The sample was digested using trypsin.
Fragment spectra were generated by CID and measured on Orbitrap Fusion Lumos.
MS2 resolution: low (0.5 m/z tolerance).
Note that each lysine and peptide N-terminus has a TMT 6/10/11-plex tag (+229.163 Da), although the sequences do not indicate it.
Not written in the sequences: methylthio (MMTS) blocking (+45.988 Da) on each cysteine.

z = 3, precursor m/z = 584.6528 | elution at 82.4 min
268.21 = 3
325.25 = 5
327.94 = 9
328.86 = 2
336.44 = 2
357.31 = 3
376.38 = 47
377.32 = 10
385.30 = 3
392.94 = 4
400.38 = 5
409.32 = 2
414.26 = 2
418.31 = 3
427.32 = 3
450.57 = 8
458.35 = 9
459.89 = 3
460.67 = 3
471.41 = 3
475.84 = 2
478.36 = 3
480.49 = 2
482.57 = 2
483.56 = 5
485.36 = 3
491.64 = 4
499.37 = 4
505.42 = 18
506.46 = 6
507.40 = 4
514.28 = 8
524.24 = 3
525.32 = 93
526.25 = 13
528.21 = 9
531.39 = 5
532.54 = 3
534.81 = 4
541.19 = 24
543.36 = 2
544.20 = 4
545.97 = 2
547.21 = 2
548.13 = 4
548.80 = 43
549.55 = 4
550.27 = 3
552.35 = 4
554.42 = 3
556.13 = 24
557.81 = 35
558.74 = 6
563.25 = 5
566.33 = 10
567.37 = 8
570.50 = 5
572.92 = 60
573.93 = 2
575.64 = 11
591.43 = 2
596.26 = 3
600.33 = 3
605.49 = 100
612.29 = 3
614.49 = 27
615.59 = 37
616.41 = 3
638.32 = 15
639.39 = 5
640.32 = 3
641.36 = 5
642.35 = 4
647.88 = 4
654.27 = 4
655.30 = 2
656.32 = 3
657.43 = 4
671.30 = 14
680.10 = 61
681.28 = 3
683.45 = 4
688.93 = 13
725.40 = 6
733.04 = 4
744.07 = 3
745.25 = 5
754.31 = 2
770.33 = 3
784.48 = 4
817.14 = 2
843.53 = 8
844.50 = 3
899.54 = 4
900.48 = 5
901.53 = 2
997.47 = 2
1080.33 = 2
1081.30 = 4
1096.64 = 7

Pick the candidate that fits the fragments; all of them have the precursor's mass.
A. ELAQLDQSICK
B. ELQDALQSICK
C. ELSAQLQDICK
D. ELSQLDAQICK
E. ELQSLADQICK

A, sequence ELAQLDQSICK. In terms of matched b and y ions, the counts are 12 for A, 8 for B, 4 for C, 3 for D and 4 for E.

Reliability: 99%
Explained peaks: {"y1": 376.38, "y1 isotope": 377.32, "b7-18^2+": 505.42, "b7^2+": 514.28, "y2": 525.32, "y2 isotope": 526.25, "y7^2+": 541.19, "b3": 543.36, "b8-18^2+": 548.80, "b8^2+": 557.81, "y8^2+": 605.49, "b9^2+": 614.49, "y3": 638.32, "y3 isotope": 639.39, "b4": 671.30, "b10-18^2+": 680.10, "y4": 725.40, "b5": 784.48, "b6": 899.54}